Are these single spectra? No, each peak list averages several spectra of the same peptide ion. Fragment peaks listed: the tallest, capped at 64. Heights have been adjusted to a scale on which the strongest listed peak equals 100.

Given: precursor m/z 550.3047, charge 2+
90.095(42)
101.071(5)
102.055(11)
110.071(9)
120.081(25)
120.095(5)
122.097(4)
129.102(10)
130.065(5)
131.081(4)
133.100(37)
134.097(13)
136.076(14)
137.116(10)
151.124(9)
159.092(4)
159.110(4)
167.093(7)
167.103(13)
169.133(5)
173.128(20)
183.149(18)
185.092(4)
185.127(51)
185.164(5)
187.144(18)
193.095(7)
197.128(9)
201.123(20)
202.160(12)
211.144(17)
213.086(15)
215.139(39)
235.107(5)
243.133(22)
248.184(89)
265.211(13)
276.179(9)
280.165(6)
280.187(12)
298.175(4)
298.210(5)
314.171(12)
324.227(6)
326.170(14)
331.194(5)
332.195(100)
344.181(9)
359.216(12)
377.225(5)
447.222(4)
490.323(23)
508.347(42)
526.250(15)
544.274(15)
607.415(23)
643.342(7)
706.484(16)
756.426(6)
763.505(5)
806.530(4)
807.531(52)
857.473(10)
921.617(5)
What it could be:
1) IETLVPDFR[Label:13C(6)15N(4)] | very high, 99%
Modified residues: a heavy SILAC label on R9
Calculated monoisotopic mass: 1098.5949 Da
Backbone bonds with an ion: 7 of 8
Order not shown by the fragments: I1-E2
Peak annotations: y1 at 185.127, y2 at 332.195, y3 at 447.222, y4 at 544.274, y5 at 643.342, y6 at 756.426, y7 at 857.473, b2 at 243.133, b3 at 344.181, b3-H2O at 326.170, a2 at 215.139, immonium E at 102.055, immonium F at 120.081

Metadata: organism=Escherichia coli. Fragmentation mode: HCD.